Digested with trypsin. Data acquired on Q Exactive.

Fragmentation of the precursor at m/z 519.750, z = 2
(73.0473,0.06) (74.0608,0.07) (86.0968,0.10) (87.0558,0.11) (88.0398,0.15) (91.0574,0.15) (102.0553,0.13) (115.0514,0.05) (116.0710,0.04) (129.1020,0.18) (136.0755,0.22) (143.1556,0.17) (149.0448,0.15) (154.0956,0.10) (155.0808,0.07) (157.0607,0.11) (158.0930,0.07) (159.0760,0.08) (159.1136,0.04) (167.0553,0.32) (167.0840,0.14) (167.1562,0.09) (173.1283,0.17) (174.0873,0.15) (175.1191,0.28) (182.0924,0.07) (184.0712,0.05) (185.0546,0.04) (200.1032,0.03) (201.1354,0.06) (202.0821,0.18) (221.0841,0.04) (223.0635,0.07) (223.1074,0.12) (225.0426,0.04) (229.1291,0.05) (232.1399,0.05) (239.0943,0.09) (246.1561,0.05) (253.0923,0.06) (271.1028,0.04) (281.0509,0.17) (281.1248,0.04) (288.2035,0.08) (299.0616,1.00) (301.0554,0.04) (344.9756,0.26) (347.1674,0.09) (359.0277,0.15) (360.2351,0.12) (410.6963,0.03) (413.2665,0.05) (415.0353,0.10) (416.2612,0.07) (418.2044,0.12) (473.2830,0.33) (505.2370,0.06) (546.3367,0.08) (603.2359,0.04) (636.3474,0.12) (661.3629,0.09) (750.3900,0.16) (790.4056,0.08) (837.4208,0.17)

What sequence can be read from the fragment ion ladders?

The precursor ion at m/z 519.750 carries charge 2+, so its neutral mass is 1037.485 Da.

y-ion ladder, read starting at the C-terminus, from H2O plus a proton (19.018):
y1 175.1191: +156.1013 = R
y2 246.1561: +71.0370 = A
y4 416.2612: +170.1051 = a gap (could be A + V, or G + L/I, in either order)
y5 473.2830: +57.0218 = G
y6 636.3474: +163.0644 = Y
y7 750.3900: +114.0426 = N
y8 837.4208: +87.0308 = S
The whole peptide (MH+) lies 201.07 above the last y ion, matching a gap (could be N + S, in either order)

These singly charged ions give only part of the sequence: {201.07}SNYG{170.1051}AR.

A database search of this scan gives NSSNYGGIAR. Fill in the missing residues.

201.07 Da is NS, whose residues add up to 201.075.
170.1051 Da is GI, whose residues add up to 170.106.
The peptide's calculated mass is 1037.489 Da.

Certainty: confident
Annotated peaks:
86.0968 → L/I immonium
87.0558 → a(1)+
136.0755 → Y immonium
158.0930 → y(1)-NH3+
174.0873 → a(2)+
175.1191 → y(1)+
184.0712 → b(2)-H2O+
185.0546 → b(2)-NH3+
202.0821 → b(2)+
229.1291 → y(2)-NH3+
246.1561 → y(2)+
271.1028 → b(3)-H2O+
416.2612 → y(4)+
473.2830 → y(5)+
636.3474 → y(6)+
750.3900 → y(7)+
837.4208 → y(8)+